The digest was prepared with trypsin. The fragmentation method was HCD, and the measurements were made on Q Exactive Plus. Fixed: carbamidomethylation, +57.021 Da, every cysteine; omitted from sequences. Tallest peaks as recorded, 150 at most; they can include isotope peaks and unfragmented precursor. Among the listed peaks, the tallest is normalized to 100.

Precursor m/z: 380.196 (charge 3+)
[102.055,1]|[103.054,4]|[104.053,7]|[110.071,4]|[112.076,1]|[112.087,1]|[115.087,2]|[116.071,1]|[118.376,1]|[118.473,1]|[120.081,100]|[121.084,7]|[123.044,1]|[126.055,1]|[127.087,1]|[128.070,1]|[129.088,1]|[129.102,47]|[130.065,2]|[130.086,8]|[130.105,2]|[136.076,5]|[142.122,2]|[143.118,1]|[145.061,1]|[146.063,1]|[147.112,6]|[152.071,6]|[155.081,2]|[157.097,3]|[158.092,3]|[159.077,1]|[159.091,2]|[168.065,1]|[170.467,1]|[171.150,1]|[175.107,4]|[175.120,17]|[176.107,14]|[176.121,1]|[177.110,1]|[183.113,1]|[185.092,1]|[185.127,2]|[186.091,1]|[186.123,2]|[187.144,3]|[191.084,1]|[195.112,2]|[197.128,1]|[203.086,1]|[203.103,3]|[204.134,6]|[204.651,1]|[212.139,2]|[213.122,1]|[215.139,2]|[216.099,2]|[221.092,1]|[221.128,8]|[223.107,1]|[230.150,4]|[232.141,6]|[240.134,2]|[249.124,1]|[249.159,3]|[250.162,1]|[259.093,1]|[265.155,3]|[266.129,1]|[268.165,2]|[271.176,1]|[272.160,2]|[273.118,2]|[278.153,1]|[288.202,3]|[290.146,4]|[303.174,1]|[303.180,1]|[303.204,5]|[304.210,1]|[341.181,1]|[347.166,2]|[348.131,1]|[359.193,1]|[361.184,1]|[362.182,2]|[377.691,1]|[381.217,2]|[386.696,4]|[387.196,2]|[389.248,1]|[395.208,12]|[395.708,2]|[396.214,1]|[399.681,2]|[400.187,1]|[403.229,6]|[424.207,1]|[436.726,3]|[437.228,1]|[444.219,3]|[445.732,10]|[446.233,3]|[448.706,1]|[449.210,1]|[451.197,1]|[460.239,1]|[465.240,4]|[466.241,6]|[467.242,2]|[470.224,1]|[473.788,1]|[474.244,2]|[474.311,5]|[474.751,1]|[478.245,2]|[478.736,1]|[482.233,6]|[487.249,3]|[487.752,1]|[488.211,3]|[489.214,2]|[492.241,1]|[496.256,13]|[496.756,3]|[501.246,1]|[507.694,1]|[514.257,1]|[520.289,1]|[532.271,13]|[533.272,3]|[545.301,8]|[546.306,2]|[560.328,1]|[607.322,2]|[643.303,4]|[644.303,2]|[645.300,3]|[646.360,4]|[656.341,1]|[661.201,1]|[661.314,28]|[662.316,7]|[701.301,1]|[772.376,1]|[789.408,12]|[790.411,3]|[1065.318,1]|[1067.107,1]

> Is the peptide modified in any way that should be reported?
No, there is none to report.

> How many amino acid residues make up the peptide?
9 residues long.

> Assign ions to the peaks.
175.120 y1 +R, 290.146 y2 +D, 403.229 y3 +I, 532.271 y4 +E, 661.314 y5 +E, 789.408 y6 +K, 395.208 y6(2+), 445.732 y7(2+) +T, 496.256 y8(2+) +T, 249.124 b2 +FT, 158.092 y1-17, 273.118 y2-17, 514.257 y4-18, 643.303 y5-18, 772.376 y6-17, 386.696 y6-17(2+), 436.726 y7-18(2+), 487.249 y8-18(2+), 221.128 a2, 175.107 int. TT-28, 185.092 int. TT-18, 203.103 int. TT, 212.139 int. TK-18, 230.150 int. TK, 259.093 int. EE, 341.181 int. TKE-18, 359.193 int. TKE, 460.239 int. TTKE, 102.055 imm E, 112.087 imm R-17, 120.081 imm F, 121.084 imm F iso1, 176.121 y1 iso1, 387.196 y6-17(2+) iso1, 395.708 y6(2+) iso1, 396.214 y6(2+) iso2, 437.228 y7-18(2+) iso1, 446.233 y7(2+) iso1, 487.752 y8-18(2+) iso1, 496.756 y8(2+) iso1, 533.272 y4 iso1, 644.303 y5-18 iso1, 662.316 y5 iso1, 790.411 y6 iso1

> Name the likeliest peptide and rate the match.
{"FTTKEEIDR": "very strong"}

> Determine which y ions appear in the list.
y1, y2, y3, y4, y5, y6, y7 and y8.